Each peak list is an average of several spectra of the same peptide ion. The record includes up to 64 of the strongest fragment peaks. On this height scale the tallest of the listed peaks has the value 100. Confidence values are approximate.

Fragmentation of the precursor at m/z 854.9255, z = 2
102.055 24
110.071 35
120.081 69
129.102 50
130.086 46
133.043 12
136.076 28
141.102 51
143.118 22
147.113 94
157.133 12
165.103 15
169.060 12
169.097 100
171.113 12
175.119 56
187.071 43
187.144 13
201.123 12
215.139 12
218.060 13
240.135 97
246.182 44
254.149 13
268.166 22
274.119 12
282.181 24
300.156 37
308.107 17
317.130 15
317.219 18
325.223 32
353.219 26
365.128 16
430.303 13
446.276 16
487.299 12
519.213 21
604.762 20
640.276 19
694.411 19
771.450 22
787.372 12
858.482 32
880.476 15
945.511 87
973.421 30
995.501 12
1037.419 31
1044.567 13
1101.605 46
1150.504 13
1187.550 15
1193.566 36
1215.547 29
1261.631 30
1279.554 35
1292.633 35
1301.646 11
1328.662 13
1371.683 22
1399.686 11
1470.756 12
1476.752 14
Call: APAIVM(ox)DDADLELAVK plus a sodium ion in place of a proton (+21.982 Da), site not determined (moderate, 75%); or APAIVM(ox)DDADIELAVK, carrying a sodium ion in place of a proton (+21.982 Da) at an undetermined site (very low, 20%)
Annotated peaks, taking the likeliest candidate: 102.055 E immonium, 129.102 y(1)-H2O, 130.086 y(1)-NH3, 141.102 a(2), 147.113 y(1), 169.097 b(2), 240.135 b(3), 246.182 y(2), 282.181 internal PAI, 300.156 internal ADL, 317.219 y(3), 325.223 a(4), 353.219 b(4), 430.303 y(4), 973.421 b(10)-CH4SO, 995.501 y(9), 1037.419 b(10), 1150.504 b(11), 1193.566 y(11)-CH4SO, 1215.547 b(12)-CH4SO, 1279.554 b(12), 1292.633 y(12)-CH4SO, 1399.686 b(14)-CH4SO, 1476.752 y(14)-CH4SO

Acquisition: The sample derives from Escherichia coli. Spectra were acquired by HCD fragmentation.